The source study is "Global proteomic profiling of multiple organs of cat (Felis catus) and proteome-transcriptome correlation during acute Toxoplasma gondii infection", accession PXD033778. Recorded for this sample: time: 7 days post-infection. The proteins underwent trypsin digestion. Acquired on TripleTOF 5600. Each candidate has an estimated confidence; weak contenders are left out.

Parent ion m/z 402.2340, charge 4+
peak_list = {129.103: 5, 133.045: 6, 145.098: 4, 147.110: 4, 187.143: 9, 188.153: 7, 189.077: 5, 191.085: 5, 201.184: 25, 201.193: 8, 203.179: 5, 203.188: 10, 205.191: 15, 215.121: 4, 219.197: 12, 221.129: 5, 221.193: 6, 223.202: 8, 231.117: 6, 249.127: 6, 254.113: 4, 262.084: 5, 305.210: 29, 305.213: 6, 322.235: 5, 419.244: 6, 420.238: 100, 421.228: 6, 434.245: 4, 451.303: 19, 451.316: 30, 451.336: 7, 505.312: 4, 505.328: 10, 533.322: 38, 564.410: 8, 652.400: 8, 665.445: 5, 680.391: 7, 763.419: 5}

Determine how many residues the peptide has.
8 residues in total.

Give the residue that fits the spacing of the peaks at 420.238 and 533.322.
gap=113.084; residue=leucine or isoleucine (L/I); residue mass=113.084

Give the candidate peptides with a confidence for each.
(itraq8)-DLFTC(cam)TIK(itraq8)
Estimated confidence: secure, 99%

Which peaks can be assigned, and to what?
b(1)+	420.238
b(2)+	533.322
y(1)+	451.316
a(2)+	505.328
a(3)+	652.400
b(3)+	680.391
tag ion	305.213
internal TC(cam)	262.084
y(3)+	665.445

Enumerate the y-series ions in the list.
y1 and y3.

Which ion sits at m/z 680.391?
The ion b(3)+ accounts for m/z 680.391: the first 3 residues (DLF), charge 1+.